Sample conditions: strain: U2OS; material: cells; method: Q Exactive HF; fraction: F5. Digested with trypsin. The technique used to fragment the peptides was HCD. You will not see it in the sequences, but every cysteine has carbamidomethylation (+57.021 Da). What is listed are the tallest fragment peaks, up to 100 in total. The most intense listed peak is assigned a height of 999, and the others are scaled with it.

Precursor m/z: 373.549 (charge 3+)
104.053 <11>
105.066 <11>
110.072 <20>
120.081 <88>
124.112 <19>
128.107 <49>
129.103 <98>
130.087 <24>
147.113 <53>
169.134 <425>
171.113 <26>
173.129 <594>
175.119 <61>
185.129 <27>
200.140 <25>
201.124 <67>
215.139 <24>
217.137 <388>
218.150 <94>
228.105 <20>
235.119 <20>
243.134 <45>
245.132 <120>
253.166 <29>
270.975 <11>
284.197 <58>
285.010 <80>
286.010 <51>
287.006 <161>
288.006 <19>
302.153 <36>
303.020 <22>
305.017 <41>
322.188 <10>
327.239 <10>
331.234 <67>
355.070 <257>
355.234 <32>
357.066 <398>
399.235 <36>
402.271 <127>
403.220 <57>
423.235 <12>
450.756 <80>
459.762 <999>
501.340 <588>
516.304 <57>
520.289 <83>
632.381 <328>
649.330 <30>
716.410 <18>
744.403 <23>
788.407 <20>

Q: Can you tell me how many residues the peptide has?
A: The peptide has 9 residues.

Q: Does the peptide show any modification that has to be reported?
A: None.

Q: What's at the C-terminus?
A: That is arginine (R).

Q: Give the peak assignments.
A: 175.12 (y1) | 322.19 (y2) | 423.24 (y3) | 520.29 (y4) | 649.33 (y5) | 403.22 (y6(2+)) | 459.76 (y7(2+)) | 516.30 (y8(2+)) | 201.12 (b2) | 788.41 (y6-NH3) | 450.76 (y7-H2O(2+)) | 173.13 (a2) | 399.24 (LRE internal) | 120.08 (F immonium)

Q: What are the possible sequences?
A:
1. SILREPTFR	very high, 99%

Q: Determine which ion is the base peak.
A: It is y7(2+) at m/z 459.762: the last 7 residues (LREPTFR), charge 2+.

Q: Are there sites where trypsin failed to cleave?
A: The count is 1, after R4.